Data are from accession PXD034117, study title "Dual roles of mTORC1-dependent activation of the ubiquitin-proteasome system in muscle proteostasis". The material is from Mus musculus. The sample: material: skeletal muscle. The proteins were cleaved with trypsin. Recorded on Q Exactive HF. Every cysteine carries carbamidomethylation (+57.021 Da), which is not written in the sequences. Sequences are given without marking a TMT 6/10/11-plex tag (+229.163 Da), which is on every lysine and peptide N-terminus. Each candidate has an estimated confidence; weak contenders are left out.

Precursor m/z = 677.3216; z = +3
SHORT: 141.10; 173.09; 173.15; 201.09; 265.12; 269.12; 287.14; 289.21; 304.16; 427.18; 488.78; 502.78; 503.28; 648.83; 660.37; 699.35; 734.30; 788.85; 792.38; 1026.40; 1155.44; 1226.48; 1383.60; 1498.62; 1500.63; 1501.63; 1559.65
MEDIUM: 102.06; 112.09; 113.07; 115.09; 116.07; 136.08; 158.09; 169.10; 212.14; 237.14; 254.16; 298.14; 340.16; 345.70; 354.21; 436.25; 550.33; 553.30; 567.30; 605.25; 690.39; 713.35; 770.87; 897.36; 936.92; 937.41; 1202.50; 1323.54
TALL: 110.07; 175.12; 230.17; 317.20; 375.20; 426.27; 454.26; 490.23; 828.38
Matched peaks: 175.12: y1 +R; 304.16: y2 +E; 375.20: y3 +A; 490.23: y4 +D; 605.25: y5 +D; 734.30: y6 +E; 897.36: y7 +Y; 1026.40: y8 +E; 1155.44: y9 +E; 1226.48: y10 +A; 1323.54: y11 +P; 788.85: y13++ +PR; 317.20: b1 +S; 454.26: b2 +H; 354.21: b4++ +PR; 502.78: b7++ +PAE; 567.30: b8++ +E; 648.83: b9++ +Y; 713.35: b10++ +E; 770.87: b11++ +D; 828.38: b12++ +D; 158.09: y1-NH3; 287.14: y2-NH3; 1559.65: y13-NH3; 436.25: b2-H2O; 690.39: b4-NH3; 345.70: b4-NH3++; 289.21: a1; 426.27: a2; 141.10: internal PA-CO; 169.10: internal PA; 173.09: internal AE-CO; 201.09: internal AE; 254.16: internal PR; 298.14: internal PAE; 427.18: internal PAEE; 102.06: immonium E; 110.07: immonium H; 112.09: immonium R-NH3; 136.08: immonium Y; 230.17: tag ion; 503.28: b7++ iso1
Sequence: SHPRPAEEYEDDAER
Confidence: near certain, 99%
PTMs: only the fixed ones; Backbone bonds with an ion: 13 of 14; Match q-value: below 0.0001; Source protein: Titin (Ttn, A2ASS6); Neutral mass: 2028.943 Da